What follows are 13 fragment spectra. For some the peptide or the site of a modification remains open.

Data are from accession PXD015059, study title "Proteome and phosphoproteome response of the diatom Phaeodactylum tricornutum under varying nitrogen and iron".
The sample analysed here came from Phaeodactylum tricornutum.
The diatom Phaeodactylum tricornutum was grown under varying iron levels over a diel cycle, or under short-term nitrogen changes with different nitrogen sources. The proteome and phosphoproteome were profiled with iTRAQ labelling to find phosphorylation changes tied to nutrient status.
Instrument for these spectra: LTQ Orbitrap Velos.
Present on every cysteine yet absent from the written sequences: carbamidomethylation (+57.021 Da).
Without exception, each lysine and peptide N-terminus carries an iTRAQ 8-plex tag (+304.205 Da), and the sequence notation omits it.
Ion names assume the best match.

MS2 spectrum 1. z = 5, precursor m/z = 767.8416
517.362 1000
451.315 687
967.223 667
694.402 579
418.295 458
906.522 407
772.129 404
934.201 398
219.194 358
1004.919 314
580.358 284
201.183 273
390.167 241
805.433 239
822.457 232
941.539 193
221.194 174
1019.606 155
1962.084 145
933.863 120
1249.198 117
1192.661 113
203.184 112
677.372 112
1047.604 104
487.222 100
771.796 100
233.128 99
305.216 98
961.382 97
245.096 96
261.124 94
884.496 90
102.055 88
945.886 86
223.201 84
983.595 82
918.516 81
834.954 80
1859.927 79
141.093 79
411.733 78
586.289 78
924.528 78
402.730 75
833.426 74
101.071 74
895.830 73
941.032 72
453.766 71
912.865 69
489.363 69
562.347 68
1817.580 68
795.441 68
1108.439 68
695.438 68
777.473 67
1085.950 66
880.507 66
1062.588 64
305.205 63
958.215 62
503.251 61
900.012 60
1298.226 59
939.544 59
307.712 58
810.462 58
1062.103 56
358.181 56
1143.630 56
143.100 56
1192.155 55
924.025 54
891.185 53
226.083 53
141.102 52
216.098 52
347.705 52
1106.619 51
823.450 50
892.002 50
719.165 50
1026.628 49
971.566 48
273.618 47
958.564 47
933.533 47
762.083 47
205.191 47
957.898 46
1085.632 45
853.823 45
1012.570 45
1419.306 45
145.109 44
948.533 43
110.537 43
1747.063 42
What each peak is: {"y1": 451.32, "y2": 580.36, "y3": 694.40, "y3++": 347.71, "y4": 822.46, "y4++": 411.73, "y20+++": 1106.62, "b1": 418.30, "b2": 517.36, "b4": 777.47, "b5": 906.52, "b6": 1019.61, "b11++": 941.54, "b12+++": 772.13, "b15+++": 891.19, "b16+++": 934.20, "b17+++": 967.22, "b18+++": 1004.92, "b19+++": 1047.60, "y2-H2O": 562.35, "y3-NH3": 677.37, "y4-NH3": 805.43, "y4-H2O++": 402.73, "y5-NH3": 918.52, "int(PY-CO)": 233.13, "int(PM[Oxidation])": 245.10, "int(PY)": 261.12, "int(PM[Oxidation]I)": 358.18, "int(PYE)": 390.17, "int(PM[Oxidation]IE)": 487.22, "int(PYEI)": 503.25, "int(PM[Oxidation]IEV)": 586.29, "Q immonium": 101.07, "E immonium": 102.06, "intact tag": 305.22, "y4 13C": 823.45}
Ranking:
1) LVPYEIISDKDKPM[Oxidation]IEVIQNEK at M+1 (fairly high, 85%)
2) LVPYEIISDKDKP[Oxidation]MIEVIQNEK at M+1 (very low, 10%)
The peaks do not settle the modification site.
Mods: oxidation on M14 | Molecular formula: C145[13C]28H289N39[15N]4O50S

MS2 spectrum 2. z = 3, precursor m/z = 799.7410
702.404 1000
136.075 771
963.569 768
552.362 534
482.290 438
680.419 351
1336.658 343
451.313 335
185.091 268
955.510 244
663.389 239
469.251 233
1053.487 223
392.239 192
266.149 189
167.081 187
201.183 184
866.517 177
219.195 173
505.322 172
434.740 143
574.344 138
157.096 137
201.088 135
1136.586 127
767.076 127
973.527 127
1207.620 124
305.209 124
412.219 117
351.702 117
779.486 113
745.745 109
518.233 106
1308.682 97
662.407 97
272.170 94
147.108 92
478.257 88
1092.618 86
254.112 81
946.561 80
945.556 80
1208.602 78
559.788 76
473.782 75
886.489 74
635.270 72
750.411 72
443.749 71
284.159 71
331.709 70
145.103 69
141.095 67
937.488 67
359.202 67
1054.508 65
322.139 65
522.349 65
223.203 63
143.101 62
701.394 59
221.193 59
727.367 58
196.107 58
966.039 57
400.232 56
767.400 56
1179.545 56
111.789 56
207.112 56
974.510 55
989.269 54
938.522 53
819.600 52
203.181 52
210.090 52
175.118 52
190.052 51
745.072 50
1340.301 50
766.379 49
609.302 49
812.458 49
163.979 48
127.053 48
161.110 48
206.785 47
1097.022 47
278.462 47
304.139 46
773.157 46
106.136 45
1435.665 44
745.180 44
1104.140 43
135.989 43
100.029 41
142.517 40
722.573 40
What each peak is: {"y1": 451.31, "y2": 552.36, "y3": 680.42, "y4": 779.49, "y5": 866.52, "y6": 963.57, "y6++": 482.29, "y7": 1092.62, "b1": 392.24, "b2": 505.32, "y3-H2O": 662.41, "y3-NH3": 663.39, "y3-H2O++": 331.71, "y6-H2O": 945.56, "b3-H3PO4": 574.34, "b4-H3PO4": 702.40, "b6-H3PO4": 886.49, "b7-H3PO4": 973.53, "b7-H2O": 1053.49, "b8-H3PO4": 1136.59, "b9-H3PO4": 1207.62, "b10-H3PO4": 1336.66, "precursor-H3PO4+++": 767.08, "int(PS-CO)": 157.10, "int(PS-H2O)": 167.08, "int(PS)": 185.09, "int(AE)": 201.09, "int(PSV-H2O)": 266.15, "int(PSV)": 284.16, "int(SYA)": 322.14, "int(PSVQ)": 412.22, "int(PSSYAE)": 635.27, "Y immonium": 136.08, "intact tag": 305.21, "precursor-H3PO4+++ 13C": 767.40, "y6-H2O 13C": 946.56, "b7-H2O 13C": 1054.51}
Ranking:
1) SIS[Phospho]QPSSYAEPSVQTK (high, 99%)
Mods: phosphorylation on S3 | Molecular formula: C87[13C]14H166N25[15N]2O37P | Precursor mass error: -3.1 ppm

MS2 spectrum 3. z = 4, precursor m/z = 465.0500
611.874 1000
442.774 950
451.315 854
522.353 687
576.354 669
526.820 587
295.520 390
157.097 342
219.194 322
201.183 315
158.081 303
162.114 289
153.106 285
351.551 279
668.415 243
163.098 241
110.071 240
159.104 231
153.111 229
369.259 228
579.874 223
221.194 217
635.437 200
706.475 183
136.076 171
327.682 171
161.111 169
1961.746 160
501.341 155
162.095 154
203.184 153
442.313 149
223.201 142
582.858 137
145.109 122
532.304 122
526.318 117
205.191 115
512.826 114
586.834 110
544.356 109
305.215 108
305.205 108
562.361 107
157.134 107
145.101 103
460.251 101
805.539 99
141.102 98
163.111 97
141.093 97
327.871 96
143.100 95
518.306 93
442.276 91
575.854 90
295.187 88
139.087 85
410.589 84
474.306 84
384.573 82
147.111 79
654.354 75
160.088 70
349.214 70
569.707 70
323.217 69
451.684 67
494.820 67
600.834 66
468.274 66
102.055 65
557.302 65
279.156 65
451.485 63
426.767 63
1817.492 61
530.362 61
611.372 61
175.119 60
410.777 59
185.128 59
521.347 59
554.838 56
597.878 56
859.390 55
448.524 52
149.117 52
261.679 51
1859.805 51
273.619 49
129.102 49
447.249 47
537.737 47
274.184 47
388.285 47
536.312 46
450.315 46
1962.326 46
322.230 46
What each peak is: {"y1": 451.32, "y2": 522.35, "y2++": 261.68, "y3": 635.44, "y4": 706.48, "y5": 805.54, "b1++": 369.26, "b2++": 442.77, "b4++": 526.82, "b5++": 576.35, "b6++": 611.87, "b7++": 668.42, "b4-NH3++": 518.31, "intact tag": 305.22}
Ranking:
1) KM[Oxidation]PAVALAK (high, 99%)
Mods: oxidation on M2 | Molecular formula: C63[13C]21H149N20[15N]3O20S | Precursor mass error: +1.3 ppm

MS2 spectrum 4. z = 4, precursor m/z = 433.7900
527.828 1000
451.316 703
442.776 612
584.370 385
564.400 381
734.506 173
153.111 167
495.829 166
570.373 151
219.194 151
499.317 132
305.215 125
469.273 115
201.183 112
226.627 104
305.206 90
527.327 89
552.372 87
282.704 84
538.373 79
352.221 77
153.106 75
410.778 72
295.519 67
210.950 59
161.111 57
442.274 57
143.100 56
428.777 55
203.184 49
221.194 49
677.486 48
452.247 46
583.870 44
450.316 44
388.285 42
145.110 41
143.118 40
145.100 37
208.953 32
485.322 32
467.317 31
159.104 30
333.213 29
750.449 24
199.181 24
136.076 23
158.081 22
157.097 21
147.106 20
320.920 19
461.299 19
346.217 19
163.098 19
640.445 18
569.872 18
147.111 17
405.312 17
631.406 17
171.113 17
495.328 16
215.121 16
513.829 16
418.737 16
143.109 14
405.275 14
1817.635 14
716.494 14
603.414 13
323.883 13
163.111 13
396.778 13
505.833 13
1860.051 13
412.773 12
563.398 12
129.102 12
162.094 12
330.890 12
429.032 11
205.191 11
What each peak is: {"y1": 451.32, "y2": 564.40, "y2++": 282.70, "y3": 677.49, "y4": 734.51, "y6++": 640.45, "b1": 452.25, "b2++": 442.78, "b3++": 499.32, "b4++": 527.83, "b5++": 584.37, "y4-H2O": 716.49, "precursor-H2O++++": 429.03, "int(LG-CO)": 143.12, "int(LG)": 171.11, "int(KLG)": 603.41, "intact tag": 305.22}
Ranking:
1) M[Oxidation]KLGLLK at M+1 (high, 99%)
Mods: oxidation on M1 | Molecular formula: C58[13C]21H143N18[15N]3O18S

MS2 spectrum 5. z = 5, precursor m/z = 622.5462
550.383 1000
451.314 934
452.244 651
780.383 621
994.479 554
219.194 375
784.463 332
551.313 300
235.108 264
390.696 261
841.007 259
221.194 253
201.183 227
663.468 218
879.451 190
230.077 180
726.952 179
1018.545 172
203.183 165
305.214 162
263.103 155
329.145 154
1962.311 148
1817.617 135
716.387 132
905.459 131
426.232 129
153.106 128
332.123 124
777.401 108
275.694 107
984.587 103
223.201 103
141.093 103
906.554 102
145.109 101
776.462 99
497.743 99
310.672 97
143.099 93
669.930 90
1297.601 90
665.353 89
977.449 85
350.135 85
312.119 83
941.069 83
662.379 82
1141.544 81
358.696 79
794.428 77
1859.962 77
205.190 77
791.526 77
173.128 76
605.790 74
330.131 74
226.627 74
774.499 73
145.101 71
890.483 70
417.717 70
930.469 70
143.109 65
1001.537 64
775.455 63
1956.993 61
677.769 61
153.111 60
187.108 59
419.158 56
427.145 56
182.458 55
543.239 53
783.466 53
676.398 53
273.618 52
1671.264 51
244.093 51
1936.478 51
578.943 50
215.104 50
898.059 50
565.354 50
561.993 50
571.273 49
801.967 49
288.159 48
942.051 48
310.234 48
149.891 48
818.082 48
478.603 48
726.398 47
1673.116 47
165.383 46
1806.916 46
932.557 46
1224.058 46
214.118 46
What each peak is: {"y1": 451.31, "y2": 550.38, "y2++": 275.69, "y3": 663.47, "y4": 791.53, "y5": 906.55, "y6++": 669.93, "y7++": 726.95, "y8++": 784.46, "y9++": 841.01, "y11++": 941.07, "y12++": 984.59, "b1": 452.24, "b2": 551.31, "b3": 665.35, "b4": 780.38, "b5": 879.45, "b6": 994.48, "b7": 1141.54, "y4-NH3": 774.50, "y8-H2O++": 775.46, "y11-NH3++": 932.56, "b4-CH4SO": 716.39, "b6-CH4SO": 930.47, "b6-NH3": 977.45, "b9-H2O": 1297.60, "int(DV-CO)": 187.11, "int(VN)": 214.12, "int(DV)": 215.10, "int(ND)": 230.08, "int(FS)": 235.11, "int(DQ)": 244.09, "int(DF)": 263.10, "int(SSL)": 288.16, "int(VND)": 329.15, "int(DVD)": 330.13, "int(DFS-H2O)": 332.12, "int(DFS)": 350.14, "int(DNK)": 662.38, "int(KDQ)": 676.40, "int(DNKD)": 777.40, "intact tag": 305.21}
Ranking:
1) M[Oxidation]VNDVDFSSLLDNKDQIVK (high, 99%)
Mods: oxidation on M1 | Molecular formula: C115[13C]21H226N33[15N]3O43S | Precursor mass error: +0.2 ppm

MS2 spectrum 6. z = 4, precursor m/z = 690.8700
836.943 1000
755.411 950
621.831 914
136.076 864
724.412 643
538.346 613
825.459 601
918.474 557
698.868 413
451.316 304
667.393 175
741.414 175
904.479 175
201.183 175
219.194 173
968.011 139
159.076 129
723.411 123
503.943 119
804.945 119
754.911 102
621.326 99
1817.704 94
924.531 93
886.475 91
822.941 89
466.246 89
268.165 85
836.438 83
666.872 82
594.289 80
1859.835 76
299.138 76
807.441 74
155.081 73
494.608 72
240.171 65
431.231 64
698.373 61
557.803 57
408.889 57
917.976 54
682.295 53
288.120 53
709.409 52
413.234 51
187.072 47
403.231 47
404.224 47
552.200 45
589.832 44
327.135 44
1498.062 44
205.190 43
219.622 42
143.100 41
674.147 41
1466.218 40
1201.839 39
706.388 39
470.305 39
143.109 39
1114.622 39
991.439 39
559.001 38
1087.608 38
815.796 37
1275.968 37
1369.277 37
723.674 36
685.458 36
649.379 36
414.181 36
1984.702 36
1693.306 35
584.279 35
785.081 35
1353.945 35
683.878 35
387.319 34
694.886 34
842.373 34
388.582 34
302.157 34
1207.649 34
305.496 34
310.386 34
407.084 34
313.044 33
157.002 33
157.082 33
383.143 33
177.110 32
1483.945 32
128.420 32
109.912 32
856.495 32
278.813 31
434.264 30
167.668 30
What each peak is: {"y1": 451.32, "y2": 538.35, "y3": 667.39, "y4": 724.41, "y5": 825.46, "y5++": 413.23, "y6": 924.53, "b3": 682.30, "b4++": 557.80, "b5++": 621.83, "b7++": 698.87, "b8++": 755.41, "b9++": 836.94, "b10++": 918.47, "b11++": 968.01, "y3-H2O": 649.38, "y5-H2O": 807.44, "y5-H2O++": 404.22, "int(PG)": 155.08, "int(TG)": 159.08, "int(GE)": 187.07, "int(PGI)": 268.17, "int(TGE)": 288.12, "int(YY-CO)": 299.14, "int(YY)": 327.14, "int(PGIY)": 431.23, "int(PGIYY)": 594.29, "Y immonium": 136.08}
Ranking:
1) M[Oxidation]DDKQPGIYYVTGESK at M+1 (high, 99%)
Mods: oxidation on M1 | Molecular formula: C101[13C]21H195N28[15N]3O38S

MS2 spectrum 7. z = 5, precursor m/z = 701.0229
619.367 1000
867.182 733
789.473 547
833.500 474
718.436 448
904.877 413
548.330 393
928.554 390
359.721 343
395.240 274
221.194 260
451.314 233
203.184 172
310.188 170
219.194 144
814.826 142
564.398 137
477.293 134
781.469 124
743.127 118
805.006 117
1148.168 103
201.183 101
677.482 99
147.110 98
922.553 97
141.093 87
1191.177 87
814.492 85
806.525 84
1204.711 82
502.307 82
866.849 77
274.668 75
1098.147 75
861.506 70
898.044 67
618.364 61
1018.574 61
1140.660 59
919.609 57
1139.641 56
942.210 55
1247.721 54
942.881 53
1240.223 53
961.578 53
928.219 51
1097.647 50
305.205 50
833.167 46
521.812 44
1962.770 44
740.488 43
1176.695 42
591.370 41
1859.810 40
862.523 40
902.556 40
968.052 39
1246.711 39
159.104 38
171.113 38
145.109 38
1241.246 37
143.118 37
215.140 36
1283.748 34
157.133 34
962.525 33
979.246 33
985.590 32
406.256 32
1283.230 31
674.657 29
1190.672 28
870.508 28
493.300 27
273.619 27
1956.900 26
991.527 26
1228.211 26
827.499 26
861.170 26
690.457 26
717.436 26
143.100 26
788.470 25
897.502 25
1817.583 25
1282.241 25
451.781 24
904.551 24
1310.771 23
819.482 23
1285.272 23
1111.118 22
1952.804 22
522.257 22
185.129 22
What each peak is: {"y1": 451.31, "y2": 564.40, "y3": 677.48, "y4": 806.53, "y5": 919.61, "y7++": 740.49, "y8++": 805.01, "y9++": 862.52, "y10++": 898.04, "y11+++": 743.13, "y12+++": 781.47, "y13+++": 814.49, "y14+++": 833.50, "y15+++": 867.18, "y16+++": 904.88, "y17+++": 928.55, "y18+++": 961.58, "b1": 406.26, "b2": 477.29, "b3": 548.33, "b4": 619.37, "b5": 718.44, "b6": 789.47, "b7": 902.56, "b17+++": 861.51, "b19+++": 942.21, "b8-H2O": 985.59, "b17-NH3++": 1283.23, "a4": 591.37, "int(AV-CO)": 143.12, "int(AL-CO)": 157.13, "int(AV)": 171.11, "int(AL)": 185.13, "int(LT)": 215.14, "y13+++ 13C": 814.83, "b17-NH3++ 13C": 1283.75}
Ranking:
1) TAAAVALTGVDKADEKQLELLK (high, 99%)
Mods: only the fixed ones | Molecular formula: C128[13C]28H270N38[15N]4O46 | Precursor mass error: -3.4 ppm

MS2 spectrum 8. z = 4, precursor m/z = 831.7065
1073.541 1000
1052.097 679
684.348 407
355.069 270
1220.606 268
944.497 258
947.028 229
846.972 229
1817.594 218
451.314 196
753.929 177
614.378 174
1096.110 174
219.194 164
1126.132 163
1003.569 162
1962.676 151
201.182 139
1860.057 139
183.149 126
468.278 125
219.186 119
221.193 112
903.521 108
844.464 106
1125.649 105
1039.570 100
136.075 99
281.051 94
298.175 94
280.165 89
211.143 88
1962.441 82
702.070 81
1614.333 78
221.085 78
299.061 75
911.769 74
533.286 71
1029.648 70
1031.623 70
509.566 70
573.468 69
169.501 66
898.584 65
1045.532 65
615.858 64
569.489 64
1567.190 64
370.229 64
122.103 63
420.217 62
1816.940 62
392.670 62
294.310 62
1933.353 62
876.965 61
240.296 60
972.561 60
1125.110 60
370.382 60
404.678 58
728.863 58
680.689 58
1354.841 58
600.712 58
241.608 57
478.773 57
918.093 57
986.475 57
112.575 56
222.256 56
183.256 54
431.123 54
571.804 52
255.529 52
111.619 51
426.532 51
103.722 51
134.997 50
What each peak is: {"y1": 451.31, "y2": 614.38, "y4": 844.46, "y7++": 753.93, "y8++": 846.97, "y9++": 903.52, "y10++": 947.03, "y11++": 1003.57, "y12++": 1052.10, "b1": 468.28, "b3": 684.35, "b5": 944.50, "b6": 1073.54, "b7": 1220.61, "b12": 1816.94, "b13++": 1125.11, "a6": 1045.53, "int(PI-CO)": 183.15, "int(PI)": 211.14, "int(PIS-H2O)": 280.17, "int(PIS)": 298.18, "int(PISIWK)": 1029.65, "Y immonium": 136.08}
Ranking:
1) YSEFIEFPISIWKETTEYK at M+1 (high, 99%)
Mods: only the fixed ones | Molecular formula: C137[13C]21H236N31[15N]3O43

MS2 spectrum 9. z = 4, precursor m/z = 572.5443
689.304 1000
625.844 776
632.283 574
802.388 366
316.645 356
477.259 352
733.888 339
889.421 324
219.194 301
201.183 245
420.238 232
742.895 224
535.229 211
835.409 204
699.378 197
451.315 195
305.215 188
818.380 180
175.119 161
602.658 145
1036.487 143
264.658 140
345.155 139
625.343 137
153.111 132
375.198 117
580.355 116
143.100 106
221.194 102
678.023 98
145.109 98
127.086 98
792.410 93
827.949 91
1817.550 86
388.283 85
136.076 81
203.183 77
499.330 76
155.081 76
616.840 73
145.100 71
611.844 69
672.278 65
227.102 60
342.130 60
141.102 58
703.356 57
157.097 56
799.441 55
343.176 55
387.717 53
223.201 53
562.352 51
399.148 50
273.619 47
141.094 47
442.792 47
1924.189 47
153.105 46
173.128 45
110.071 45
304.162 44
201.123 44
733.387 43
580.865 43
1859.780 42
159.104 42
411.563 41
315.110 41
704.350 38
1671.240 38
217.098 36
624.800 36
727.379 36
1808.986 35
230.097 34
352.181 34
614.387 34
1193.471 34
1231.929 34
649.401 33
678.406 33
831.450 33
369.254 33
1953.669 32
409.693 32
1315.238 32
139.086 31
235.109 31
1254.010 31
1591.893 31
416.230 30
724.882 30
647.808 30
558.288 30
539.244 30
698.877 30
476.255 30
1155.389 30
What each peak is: {"y1": 175.12, "y2": 304.16, "y3": 375.20, "y4": 535.23, "y5": 632.28, "y5++": 316.65, "y6": 689.30, "y6++": 345.16, "y7": 802.39, "y8": 889.42, "y9": 1036.49, "y11++": 792.41, "b1": 420.24, "b2": 477.26, "b4": 703.36, "b5": 818.38, "b6++": 625.84, "b7++": 699.38, "b8++": 742.90, "b9++": 799.44, "b10++": 827.95, "y6-NH3": 672.28, "b6-H2O++": 616.84, "b8-H2O++": 733.89, "int(GP-CO)": 127.09, "int(GP)": 155.08, "int(SL-CO)": 173.13, "int(SL)": 201.12, "int(FS-H2O)": 217.10, "int(PE)": 227.10, "int(FS)": 235.11, "int(GPC)": 315.11, "int(PED)": 342.13, "int(GPED)": 399.15, "intact tag": 305.22, "b4 13C": 704.35}
Ranking:
1) DGPEDKFSLGPCAER at M+1 (high, 99%)
Mods: only the fixed ones | Molecular formula: C84[13C]14H156N26[15N]2O32S

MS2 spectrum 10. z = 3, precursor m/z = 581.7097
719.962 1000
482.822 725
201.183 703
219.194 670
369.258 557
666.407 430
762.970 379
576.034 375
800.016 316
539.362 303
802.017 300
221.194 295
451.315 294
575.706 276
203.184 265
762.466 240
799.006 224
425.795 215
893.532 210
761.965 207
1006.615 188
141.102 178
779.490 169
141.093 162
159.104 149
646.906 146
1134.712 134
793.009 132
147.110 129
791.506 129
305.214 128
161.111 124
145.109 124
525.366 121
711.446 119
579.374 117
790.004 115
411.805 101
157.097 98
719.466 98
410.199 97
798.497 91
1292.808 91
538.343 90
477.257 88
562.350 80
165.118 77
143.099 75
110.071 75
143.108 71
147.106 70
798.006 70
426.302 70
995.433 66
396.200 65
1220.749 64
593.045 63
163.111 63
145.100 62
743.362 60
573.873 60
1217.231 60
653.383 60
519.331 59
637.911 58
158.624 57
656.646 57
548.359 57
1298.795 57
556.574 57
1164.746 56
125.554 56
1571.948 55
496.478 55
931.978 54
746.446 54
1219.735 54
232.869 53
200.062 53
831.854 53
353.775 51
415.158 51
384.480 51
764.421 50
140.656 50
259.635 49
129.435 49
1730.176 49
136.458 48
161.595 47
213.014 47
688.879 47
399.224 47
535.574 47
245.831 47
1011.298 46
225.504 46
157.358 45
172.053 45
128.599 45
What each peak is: {"y1": 451.32, "y2": 579.37, "y3": 666.41, "y4": 779.49, "y5": 893.53, "y6": 1006.62, "b1++": 369.26, "b2++": 425.80, "b3++": 482.82, "b4++": 539.36, "b5": 1164.75, "b6": 1292.81, "b6++": 646.91, "y2-NH3": 562.35, "y4-NH3": 762.47, "b5-H2O++": 573.87, "precursor-H2O+++": 575.71, "precursor-NH3+++": 576.03, "intact tag": 305.21, "b2++ 13C": 426.30}
Ranking:
1) KINISQK (high, 99%)
Mods: only the fixed ones | Molecular formula: C57[13C]21H139N20[15N]3O20 | Precursor mass error: -6.3 ppm

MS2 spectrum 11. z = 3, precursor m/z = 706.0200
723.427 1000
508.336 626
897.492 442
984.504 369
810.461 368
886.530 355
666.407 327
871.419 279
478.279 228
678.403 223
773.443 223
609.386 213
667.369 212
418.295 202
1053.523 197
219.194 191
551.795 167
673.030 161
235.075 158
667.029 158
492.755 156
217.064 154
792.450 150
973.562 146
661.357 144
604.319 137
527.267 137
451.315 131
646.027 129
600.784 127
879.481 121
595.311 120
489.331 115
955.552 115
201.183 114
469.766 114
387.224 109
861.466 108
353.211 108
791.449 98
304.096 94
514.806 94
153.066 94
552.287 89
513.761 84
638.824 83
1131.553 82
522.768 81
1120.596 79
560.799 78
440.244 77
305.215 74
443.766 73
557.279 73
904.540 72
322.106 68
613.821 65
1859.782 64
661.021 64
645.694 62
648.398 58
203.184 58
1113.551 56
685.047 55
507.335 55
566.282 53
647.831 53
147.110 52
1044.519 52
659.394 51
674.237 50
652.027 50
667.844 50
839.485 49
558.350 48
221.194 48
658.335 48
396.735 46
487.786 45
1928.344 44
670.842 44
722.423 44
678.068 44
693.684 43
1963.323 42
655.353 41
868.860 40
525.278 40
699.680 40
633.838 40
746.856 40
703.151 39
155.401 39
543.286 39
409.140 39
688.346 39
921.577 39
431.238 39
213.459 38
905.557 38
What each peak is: no assignments
Ranking: unknown

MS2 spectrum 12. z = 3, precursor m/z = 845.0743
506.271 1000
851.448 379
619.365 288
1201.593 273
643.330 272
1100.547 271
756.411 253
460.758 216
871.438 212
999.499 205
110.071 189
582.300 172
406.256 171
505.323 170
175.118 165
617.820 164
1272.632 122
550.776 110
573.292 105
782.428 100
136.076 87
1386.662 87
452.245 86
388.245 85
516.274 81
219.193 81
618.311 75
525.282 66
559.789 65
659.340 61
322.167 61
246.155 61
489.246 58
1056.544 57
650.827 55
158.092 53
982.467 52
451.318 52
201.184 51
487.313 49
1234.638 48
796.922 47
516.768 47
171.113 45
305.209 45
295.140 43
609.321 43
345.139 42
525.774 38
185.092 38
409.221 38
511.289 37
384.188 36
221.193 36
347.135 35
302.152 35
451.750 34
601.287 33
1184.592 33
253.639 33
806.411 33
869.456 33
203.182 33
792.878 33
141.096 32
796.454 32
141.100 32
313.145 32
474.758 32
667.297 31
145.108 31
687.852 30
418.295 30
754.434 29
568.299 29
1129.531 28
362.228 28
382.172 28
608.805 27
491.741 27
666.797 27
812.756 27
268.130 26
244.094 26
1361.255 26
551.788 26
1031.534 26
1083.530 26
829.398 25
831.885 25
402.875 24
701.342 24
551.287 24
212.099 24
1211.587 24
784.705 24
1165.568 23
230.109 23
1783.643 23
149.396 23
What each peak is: {"y1": 175.12, "y2": 246.16, "y3": 409.22, "y4": 506.27, "y4++": 253.64, "y5": 643.33, "y5++": 322.17, "y6": 756.41, "y7": 871.44, "y8": 999.50, "y9": 1100.55, "y9++": 550.78, "y10": 1201.59, "y11": 1272.63, "y12": 1386.66, "y14++": 792.88, "b1": 406.26, "b2": 505.32, "b3": 619.37, "b4": 782.43, "y1-NH3": 158.09, "y4-NH3": 489.25, "y8-NH3": 982.47, "y8-NH3++": 491.74, "y9-NH3": 1083.53, "b2-H2O": 487.31, "b5-H3PO4": 851.45, "b7-H2O": 1129.53, "b9-H3PO4": 1234.64, "a4": 754.43, "int(TQ-H2O)": 212.10, "int(TQ)": 230.11, "int(QD)": 244.09, "int(PTN-H2O)": 295.14, "int(PTN)": 313.15, "int(TQD)": 345.14, "int(PTNA)": 384.19, "H immonium": 110.07, "Y immonium": 136.08, "intact tag": 305.21, "y9++ 13C": 551.29, "y9++ 13C2": 551.79}
Ranking:
1) TVNYS[Phospho]PTNATTQDLHPYAR (high, 98%)
Mods: phosphorylation on S5 | Molecular formula: C100[13C]7H166N30[15N]O38P | Precursor mass error: +2.3 ppm

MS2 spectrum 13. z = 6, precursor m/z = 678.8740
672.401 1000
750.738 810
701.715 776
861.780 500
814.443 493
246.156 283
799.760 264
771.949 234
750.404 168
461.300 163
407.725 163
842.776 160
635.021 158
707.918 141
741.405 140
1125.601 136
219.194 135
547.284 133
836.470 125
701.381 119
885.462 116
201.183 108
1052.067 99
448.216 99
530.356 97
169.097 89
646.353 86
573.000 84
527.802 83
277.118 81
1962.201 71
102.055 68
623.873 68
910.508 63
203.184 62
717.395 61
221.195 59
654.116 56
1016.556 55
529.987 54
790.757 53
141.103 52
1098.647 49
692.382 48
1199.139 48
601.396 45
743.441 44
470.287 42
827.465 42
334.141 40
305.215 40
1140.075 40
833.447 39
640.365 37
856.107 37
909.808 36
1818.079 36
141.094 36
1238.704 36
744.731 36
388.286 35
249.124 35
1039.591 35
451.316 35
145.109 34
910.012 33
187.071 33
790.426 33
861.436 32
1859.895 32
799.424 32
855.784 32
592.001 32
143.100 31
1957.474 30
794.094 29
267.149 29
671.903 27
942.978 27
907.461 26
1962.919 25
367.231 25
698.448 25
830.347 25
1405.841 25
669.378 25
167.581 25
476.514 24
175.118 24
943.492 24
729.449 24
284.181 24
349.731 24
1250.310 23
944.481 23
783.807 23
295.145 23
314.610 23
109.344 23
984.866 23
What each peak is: {"y1": 175.12, "y2": 246.16, "y4": 448.22, "y5": 547.28, "y6": 646.35, "y7": 717.40, "y8": 814.44, "y8++": 407.73, "y9++": 623.87, "y10++": 672.40, "y11++": 707.92, "y12++": 743.44, "y13++": 771.95, "y14++": 836.47, "y15++": 910.01, "b3++": 470.29, "b4++": 527.80, "b6+++": 529.99, "b7+++": 573.00, "b8+++": 592.00, "b9+++": 635.02, "b10++": 1016.56, "b11++": 1052.07, "b11+++": 701.72, "b12++": 1125.60, "b12+++": 750.74, "b13++": 1199.14, "b13+++": 799.76, "b14+++": 842.78, "b15+++": 861.78, "b16+++": 885.46, "y14-H2O++": 827.47, "int(AP-CO)": 141.10, "int(AP)": 169.10, "int(EG)": 187.07, "int(FE-CO)": 249.12, "int(FF-CO)": 267.15, "int(FE)": 277.12, "int(FF)": 295.15, "int(FEG)": 334.14, "int(PAVV)": 367.23, "int(PK)": 530.36, "int(APK)": 601.40, "int(APKP)": 698.45, "E immonium": 102.06, "intact tag": 305.22, "y15++ 13C": 910.51}
Ranking:
1) SKDDTKEGEEAFFEGAAPKPAVVSDAR (high, 99%)
Mods: only the fixed ones | Molecular formula: C151[13C]28H287N45[15N]4O57 | Precursor mass error: +2.9 ppm